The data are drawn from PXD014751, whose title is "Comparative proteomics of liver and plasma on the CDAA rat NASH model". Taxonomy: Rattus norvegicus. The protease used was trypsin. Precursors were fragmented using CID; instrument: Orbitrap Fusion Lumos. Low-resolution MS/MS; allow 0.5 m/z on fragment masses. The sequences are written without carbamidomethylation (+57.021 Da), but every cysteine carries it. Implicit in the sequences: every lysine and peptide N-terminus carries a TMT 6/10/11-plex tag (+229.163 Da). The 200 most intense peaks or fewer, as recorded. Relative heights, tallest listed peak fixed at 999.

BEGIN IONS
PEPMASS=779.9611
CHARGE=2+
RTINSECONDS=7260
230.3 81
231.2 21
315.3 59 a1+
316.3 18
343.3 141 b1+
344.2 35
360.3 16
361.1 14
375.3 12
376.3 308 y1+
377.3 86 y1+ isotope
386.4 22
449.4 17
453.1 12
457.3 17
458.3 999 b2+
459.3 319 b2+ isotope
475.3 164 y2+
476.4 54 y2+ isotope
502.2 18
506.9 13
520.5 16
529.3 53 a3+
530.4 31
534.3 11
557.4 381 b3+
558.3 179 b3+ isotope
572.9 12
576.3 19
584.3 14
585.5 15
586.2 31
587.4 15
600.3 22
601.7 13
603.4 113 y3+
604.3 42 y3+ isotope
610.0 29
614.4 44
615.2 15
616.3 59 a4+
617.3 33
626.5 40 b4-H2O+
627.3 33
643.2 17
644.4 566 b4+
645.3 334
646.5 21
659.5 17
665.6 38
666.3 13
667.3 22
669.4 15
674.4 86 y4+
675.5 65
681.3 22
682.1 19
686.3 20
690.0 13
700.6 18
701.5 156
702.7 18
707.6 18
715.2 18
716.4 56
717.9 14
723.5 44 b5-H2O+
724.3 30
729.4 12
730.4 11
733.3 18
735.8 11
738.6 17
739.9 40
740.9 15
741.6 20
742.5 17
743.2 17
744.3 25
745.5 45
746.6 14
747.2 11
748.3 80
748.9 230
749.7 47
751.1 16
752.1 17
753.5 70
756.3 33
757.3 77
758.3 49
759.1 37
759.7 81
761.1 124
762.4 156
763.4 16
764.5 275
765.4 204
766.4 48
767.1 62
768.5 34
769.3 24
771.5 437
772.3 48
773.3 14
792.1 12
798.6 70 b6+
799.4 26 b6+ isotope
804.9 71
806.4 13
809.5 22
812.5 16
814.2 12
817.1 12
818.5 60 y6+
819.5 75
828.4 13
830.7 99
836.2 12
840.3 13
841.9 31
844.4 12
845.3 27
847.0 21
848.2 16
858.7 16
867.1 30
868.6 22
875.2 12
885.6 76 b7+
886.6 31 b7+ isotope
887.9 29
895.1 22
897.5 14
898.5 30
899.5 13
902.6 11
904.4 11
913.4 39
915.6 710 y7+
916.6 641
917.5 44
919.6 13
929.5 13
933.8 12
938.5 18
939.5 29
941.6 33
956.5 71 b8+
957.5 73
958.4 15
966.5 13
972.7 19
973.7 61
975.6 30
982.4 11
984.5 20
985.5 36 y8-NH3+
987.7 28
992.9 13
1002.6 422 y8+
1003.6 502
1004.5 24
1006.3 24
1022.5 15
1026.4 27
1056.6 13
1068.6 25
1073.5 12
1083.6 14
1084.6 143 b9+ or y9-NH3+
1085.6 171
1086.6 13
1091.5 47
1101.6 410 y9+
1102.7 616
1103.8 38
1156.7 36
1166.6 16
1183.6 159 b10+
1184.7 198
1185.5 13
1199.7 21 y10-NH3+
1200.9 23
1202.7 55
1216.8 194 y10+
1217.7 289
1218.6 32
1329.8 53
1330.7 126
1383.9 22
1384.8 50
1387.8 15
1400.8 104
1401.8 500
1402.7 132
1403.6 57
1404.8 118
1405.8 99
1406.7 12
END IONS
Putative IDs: {"IDVSPGSAQVK": "99%"}
PTMs: only the fixed ones
Formula: C63[13C]8H121N15[15N]2O21
Calculated monoisotopic mass: 1557.9132 Da
Precursor error: -3.6 ppm
Bonds covered: 10 of 10
Neutral mass: 1557.908 Da
Peptide ends: one end was not made by the enzyme
Stretches of unproven order: none